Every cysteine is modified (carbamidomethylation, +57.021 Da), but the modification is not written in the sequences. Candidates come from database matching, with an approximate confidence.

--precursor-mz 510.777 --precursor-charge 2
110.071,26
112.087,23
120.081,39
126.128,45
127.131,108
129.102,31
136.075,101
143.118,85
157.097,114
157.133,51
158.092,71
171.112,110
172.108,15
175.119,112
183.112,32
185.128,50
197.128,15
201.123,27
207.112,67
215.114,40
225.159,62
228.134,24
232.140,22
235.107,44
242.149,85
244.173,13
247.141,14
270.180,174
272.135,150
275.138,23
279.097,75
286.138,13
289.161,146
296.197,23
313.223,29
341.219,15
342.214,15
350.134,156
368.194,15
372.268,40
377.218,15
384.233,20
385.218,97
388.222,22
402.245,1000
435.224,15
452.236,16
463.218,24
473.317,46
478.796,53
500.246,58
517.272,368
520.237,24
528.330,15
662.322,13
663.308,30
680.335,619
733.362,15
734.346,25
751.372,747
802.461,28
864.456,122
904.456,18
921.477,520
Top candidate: VGLAYDIGGR
Assignment confidence: 99%
Also possible: none in contention
Mods: none
Intensity explained: 88%
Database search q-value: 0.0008
From protein: BMP family ABC transporter substrate-binding protein (KCV87_23705, A0AA45LEV0)
Residues: 69-78
Measured neutral mass: 1019.539 Da
Fragment annotation: 112.087 is immonium R-NH3, 129.102 is a2, 136.075 is immonium Y, 143.118 is int. GL-CO, 157.097 is b2, 157.133 is int. LA-CO, 158.092 is y1-NH3, 171.112 is int. GL, 175.119 is y1, 185.128 is int. LA, 207.112 is int. AY-CO, 215.114 is y2-NH3, 228.134 is int. IGG, 232.140 is y2, 235.107 is int. AY, 242.149 is int. GLA, 270.180 is b3, 272.135 is y3-NH3, 279.097 is int. YD, 286.138 is int. DIG, 289.161 is y3, 313.223 is a4, 341.219 is b4, 350.134 is int. AYD, 384.233 is y4-H2O, 385.218 is y4-NH3, 402.245 is y4, 452.236 is y9-H2O²⁺, 463.218 is int. LAYD, 500.246 is y5-NH3, 517.272 is y5, 662.322 is y6-H2O, 663.308 is y6-NH3, 680.335 is y6, 733.362 is y7-H2O, 734.346 is y7-NH3, 751.372 is y7, 864.456 is y8, 904.456 is y9-NH3, 921.477 is y9

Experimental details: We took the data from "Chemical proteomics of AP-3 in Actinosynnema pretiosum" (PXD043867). Sample from Actinosynnema pretiosum. The study asks which proteins of the ansamitocin P-3 (AP-3) producer Actinosynnema pretiosum bind its own product. Cell lysates were photo-crosslinked with an AP-3-derived diazirine-alkyne probe (QG-YNE) or a control probe lacking AP-3 (dead-YNE), enriched on streptavidin, and compared by TMT 2-plex in three assays with different UV exposure times. Recorded for this sample: strain: ATCC 31280; material: mycelium cell lysate; genotype: wild type; extract: photoaffinity probe pull-down, streptavidin enrichment; tmt mix: dead-YNE control probe (126) and QG-YNE AP-3 probe (127). The proteins were cleaved with trypsin. Fragmentation: HCD; instrument: Orbitrap Fusion Lumos.